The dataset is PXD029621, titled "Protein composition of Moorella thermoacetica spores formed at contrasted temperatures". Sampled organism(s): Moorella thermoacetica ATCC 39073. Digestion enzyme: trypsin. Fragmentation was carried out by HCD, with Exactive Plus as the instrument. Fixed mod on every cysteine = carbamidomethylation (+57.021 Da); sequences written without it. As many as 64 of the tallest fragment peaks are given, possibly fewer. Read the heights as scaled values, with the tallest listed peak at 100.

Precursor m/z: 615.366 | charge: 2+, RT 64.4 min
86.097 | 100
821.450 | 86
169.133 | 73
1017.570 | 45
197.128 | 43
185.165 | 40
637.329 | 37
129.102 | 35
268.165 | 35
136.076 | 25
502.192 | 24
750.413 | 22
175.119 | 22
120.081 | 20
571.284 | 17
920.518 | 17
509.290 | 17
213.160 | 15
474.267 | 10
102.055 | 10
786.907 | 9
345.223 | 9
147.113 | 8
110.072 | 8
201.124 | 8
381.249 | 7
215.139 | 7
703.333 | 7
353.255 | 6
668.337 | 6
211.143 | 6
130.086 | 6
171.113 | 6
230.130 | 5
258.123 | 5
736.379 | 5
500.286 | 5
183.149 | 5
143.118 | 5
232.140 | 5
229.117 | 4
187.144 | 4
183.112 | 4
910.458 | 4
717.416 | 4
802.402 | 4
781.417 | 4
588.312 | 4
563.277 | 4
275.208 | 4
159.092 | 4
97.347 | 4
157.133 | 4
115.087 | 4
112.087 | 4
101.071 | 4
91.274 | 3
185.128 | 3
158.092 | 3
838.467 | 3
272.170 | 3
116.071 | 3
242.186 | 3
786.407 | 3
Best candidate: VLPVAIYELGR [99%]
Mods: none; Elemental formula: C58H96N14O15; Bonds covered: 9 of 10; Precursor neutral mass: 1228.717 Da
Annotation:
86.097 | 100 <imm L/I>
821.450 | 86 <y7>
169.133 | 73 <internal PV-28>
1017.570 | 45 <y9>
197.128 | 43 <internal PV>
185.165 | 40 <a2>
637.329 | 37 <y5>
129.102 | 35 <n/a>
268.165 | 35 <internal PVA>
136.076 | 25 <imm Y>
502.192 | 24 <n/a>
750.413 | 22 <y6>
175.119 | 22 <y1>
120.081 | 20 <n/a>
571.284 | 17 <n/a>
920.518 | 17 <y8>
509.290 | 17 <y9^2+>
213.160 | 15 <b2>
474.267 | 10 <y4>
102.055 | 10 <imm E>
786.907 | 9 <n/a>
345.223 | 9 <y3>
147.113 | 8 <n/a>
110.072 | 8 <n/a>
201.124 | 8 <n/a>
381.249 | 7 <internal LPVA>
215.139 | 7 <n/a>
703.333 | 7 <n/a>
353.255 | 6 <n/a>
668.337 | 6 <n/a>
211.143 | 6 <internal LP>
130.086 | 6 <n/a>
171.113 | 6 <internal VA>
230.130 | 5 <n/a>
258.123 | 5 <n/a>
736.379 | 5 <n/a>
500.286 | 5 <y9-18^2+>
183.149 | 5 <internal LP-28>
143.118 | 5 <internal VA-28>
232.140 | 5 <y2>
229.117 | 4 <n/a>
187.144 | 4 <n/a>
183.112 | 4 <n/a>
910.458 | 4 <n/a>
717.416 | 4 <n/a>
802.402 | 4 <n/a>
781.417 | 4 <n/a>
588.312 | 4 <n/a>
563.277 | 4 <n/a>
275.208 | 4 <n/a>
159.092 | 4 <n/a>
97.347 | 4 <n/a>
157.133 | 4 <internal AI-28>
115.087 | 4 <n/a>
112.087 | 4 <imm R-17>
101.071 | 4 <n/a>
91.274 | 3 <n/a>
185.128 | 3 <internal AI>
158.092 | 3 <y1-17>
838.467 | 3 <n/a>
272.170 | 3 <n/a>
116.071 | 3 <n/a>
242.186 | 3 <n/a>
786.407 | 3 <n/a>